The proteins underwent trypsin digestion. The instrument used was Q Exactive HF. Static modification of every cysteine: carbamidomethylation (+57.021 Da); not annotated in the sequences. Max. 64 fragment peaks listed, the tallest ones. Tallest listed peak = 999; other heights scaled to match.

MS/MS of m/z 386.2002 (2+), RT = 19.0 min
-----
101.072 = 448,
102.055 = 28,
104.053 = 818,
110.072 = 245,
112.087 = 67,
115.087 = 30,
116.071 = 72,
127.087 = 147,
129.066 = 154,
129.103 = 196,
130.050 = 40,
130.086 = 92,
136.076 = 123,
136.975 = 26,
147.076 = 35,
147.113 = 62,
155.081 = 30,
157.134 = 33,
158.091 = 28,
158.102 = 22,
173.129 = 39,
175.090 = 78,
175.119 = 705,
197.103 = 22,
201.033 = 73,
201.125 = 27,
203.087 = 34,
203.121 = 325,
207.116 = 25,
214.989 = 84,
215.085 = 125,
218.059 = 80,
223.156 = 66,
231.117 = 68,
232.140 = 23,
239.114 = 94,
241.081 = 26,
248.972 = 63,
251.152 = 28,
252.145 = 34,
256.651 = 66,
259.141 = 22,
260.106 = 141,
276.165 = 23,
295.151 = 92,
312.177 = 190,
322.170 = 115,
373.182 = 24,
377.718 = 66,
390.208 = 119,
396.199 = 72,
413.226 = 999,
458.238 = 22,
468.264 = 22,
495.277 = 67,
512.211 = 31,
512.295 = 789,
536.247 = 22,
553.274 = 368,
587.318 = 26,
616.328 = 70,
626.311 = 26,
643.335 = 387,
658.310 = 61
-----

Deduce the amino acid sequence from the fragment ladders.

Taking the precursor at m/z 386.2002 with its charge of 2+, we get a neutral mass of 770.386 Da.

Here is the y series, read from the C-terminus and starting from water plus a proton (19.018):
y1 175.119: +156.101 = R
y2 312.177: +137.058 = H
y3 413.226: +101.049 = T
y4 512.295: +99.069 = V
y5 643.335: +131.040 = M
MH+ minus the last y ion: 128.06 = a gap that fits Q, or A + G (order open)

Reading from the N-terminal end, the b series starts at a proton (1.007):
b? 129.066: +128.059 = a gap that fits Q, or A + G (order open)
b? 260.106: +131.040 = M

Sequence with mass gaps: [128.059]MVTHR.

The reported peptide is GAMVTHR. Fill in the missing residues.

- GA: calculated 128.059, observed 128.059
Calculated mass 770.386 Da; observed 770.386 Da.

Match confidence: firm, 99%
Marked peaks: 101.072 = a2+ | 104.053 = immonium M | 110.072 = immonium H | 112.087 = immonium R-NH3 | 129.066 = b2+ | 158.091 = y1-NH3+ | 173.129 = int VT-CO | 175.090 = int AM-CO | 175.119 = y1+ | 201.125 = int VT | 203.087 = int AM | 203.121 = int MV-CO | 231.117 = int MV | 239.114 = int TH | 256.651 = y4++ | 260.106 = b3+ | 295.151 = y2-NH3+ | 312.177 = y2+ | 322.170 = y5++ | 396.199 = y3-NH3+ | 413.226 = y3+ | 512.295 = y4+ | 626.311 = y5-NH3+ | 643.335 = y5+